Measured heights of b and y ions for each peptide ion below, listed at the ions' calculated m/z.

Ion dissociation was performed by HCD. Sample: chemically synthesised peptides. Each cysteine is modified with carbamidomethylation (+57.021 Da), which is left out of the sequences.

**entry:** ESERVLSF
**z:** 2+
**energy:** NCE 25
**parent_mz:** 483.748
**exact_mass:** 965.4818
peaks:
m=166.086 h=820 (y1), m=217.082 h=40 (b2), m=253.118 h=1000 (y2), m=366.202 h=40 (y3), m=401.209 h=50 (b7^2), m=502.226 h=30 (b4),
m=601.294 h=90 (b5), m=621.372 h=50 (y5), m=714.378 h=550 (b6), m=750.414 h=110 (y6), m=801.410 h=370 (b7), m=837.446 h=50 (y7)
$$$$

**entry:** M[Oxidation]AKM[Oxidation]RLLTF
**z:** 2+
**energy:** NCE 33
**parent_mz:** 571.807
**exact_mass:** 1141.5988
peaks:
m=166.086 h=670 (y1), m=219.080 h=300 (b2), m=267.134 h=1000 (y2), m=325.659 h=170 (b5^2), m=347.175 h=80 (b3), m=382.201 h=220 (b6^2),
m=398.723 h=30 (y6^2), m=438.743 h=540 (b7^2), m=462.770 h=320 (y7^2), m=489.267 h=350 (b8^2), m=494.210 h=20 (b4), m=498.289 h=390 (y8^2),
m=649.403 h=260 (y5), m=650.311 h=50 (b5), m=763.395 h=80 (b6), m=796.439 h=470 (y6), m=876.479 h=210 (b7), m=924.534 h=300 (y7),
m=977.527 h=60 (b8), m=995.571 h=120 (y8)
$$$$

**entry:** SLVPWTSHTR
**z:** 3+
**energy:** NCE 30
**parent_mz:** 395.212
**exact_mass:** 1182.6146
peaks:
m=175.119 h=90 (y1), m=201.123 h=770 (b2), m=250.632 h=10 (y4^2), m=276.167 h=60 (y2), m=300.192 h=20 (b3), m=301.156 h=10 (y5^2),
m=394.196 h=110 (y6^2), m=413.226 h=70 (y3), m=442.722 h=560 (y7^2), m=492.257 h=30 (y8^2), m=500.258 h=240 (y4), m=601.305 h=1000 (y5),
m=787.385 h=650 (y6), m=884.437 h=80 (y7)
$$$$

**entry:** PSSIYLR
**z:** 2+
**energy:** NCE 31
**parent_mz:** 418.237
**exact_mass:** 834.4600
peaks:
m=175.119 h=170 (y1), m=185.092 h=100 (b2), m=272.124 h=40 (b3), m=288.203 h=40 (y2), m=451.266 h=120 (y3), m=564.350 h=70 (y4),
m=651.382 h=390 (y5), m=738.414 h=1000 (y6)
$$$$

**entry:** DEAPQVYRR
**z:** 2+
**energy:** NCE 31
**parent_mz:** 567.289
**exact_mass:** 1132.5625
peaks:
m=175.119 h=160 (y1), m=245.077 h=210 (b2), m=316.114 h=40 (b3), m=409.735 h=260 (y6^2), m=413.167 h=20 (b4), m=445.254 h=760 (y7^2),
m=509.775 h=1000 (y8^2), m=640.294 h=20 (b6), m=818.463 h=40 (y6), m=959.458 h=50 (b8)
$$$$

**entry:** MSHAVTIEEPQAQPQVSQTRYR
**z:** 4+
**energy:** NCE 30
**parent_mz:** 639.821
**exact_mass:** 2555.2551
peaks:
m=175.119 h=31 (y1), m=356.139 h=52 (b3), m=378.872 h=31 (y9^3), m=405.714 h=10 (y6^2), m=427.176 h=113 (b4), m=519.278 h=10 (y8^2),
m=520.274 h=670 (y13^3), m=526.244 h=155 (b5), m=567.804 h=649 (y9^2), m=627.292 h=175 (b6), m=631.834 h=206 (y10^2), m=667.352 h=598 (y11^2),
m=731.381 h=237 (y12^2), m=740.376 h=103 (b7), m=779.908 h=1000 (y13^2), m=844.429 h=93 (y14^2), m=869.419 h=175 (b8), m=908.950 h=41 (y15^2),
m=981.473 h=10 (b18^2), m=998.461 h=186 (b9), m=1134.601 h=10 (y9)
$$$$

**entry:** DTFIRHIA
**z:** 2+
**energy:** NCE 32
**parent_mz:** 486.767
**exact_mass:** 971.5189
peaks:
m=203.139 h=180 (y2), m=217.082 h=180 (b2), m=305.195 h=20 (y5^2), m=340.198 h=100 (y3), m=364.150 h=70 (b3), m=378.729 h=200 (y6^2),
m=385.701 h=200 (b6^2), m=429.253 h=130 (y7^2), m=442.243 h=50 (b7^2), m=496.299 h=290 (y4), m=609.383 h=560 (y5), m=633.336 h=540 (b5),
m=756.452 h=680 (y6), m=770.394 h=1000 (b6), m=857.499 h=20 (y7)
$$$$

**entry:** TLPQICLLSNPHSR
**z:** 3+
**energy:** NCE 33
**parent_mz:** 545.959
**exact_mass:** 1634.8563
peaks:
m=175.119 h=111 (y1), m=200.109 h=56 (y3^2), m=215.139 h=361 (b2), m=248.635 h=458 (y4^2), m=262.151 h=181 (y2), m=305.656 h=56 (y5^2),
m=349.172 h=111 (y6^2), m=399.210 h=153 (y3), m=405.714 h=69 (y7^2), m=462.257 h=56 (y8^2), m=496.263 h=1000 (y4), m=542.272 h=236 (y9^2),
m=598.814 h=236 (y10^2), m=610.306 h=305 (y5), m=662.843 h=83 (y11^2), m=697.338 h=875 (y6), m=711.370 h=736 (y12^2), m=810.422 h=472 (y7),
m=923.506 h=278 (y8), m=1083.536 h=403 (y9), m=1196.620 h=361 (y10), m=1324.679 h=14 (y11)
$$$$